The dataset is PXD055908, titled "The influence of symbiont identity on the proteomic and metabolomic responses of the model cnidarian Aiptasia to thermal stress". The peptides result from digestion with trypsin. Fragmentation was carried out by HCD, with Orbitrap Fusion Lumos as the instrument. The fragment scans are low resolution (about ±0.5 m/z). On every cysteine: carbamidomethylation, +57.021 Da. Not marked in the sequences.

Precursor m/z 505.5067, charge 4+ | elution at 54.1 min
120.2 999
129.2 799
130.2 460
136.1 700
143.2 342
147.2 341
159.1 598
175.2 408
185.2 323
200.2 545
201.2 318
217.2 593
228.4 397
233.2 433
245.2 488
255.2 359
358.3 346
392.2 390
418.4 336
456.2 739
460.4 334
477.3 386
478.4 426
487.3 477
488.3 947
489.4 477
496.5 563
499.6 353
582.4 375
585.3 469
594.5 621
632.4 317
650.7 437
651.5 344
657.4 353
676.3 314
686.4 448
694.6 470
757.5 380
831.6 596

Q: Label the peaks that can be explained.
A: 175.2 (y1 +R) | 456.2 (y4 +GHS) | 585.3 (y5 +E) | 686.4 (y6 +T) | 757.5 (y7 +A) | 582.4 (y10++ +KDY) | 831.6 (y14++) | 245.2 (b2 +PF) | 358.3 (b3 +I) | 217.2 (a2) | 120.2 (imm. F) | 136.1 (imm. Y) | 159.1 (imm. W)

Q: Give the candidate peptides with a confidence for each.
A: PFIAQLWKDYATEGHSR
ID confidence: 0.99

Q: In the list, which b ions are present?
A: b2 and b3.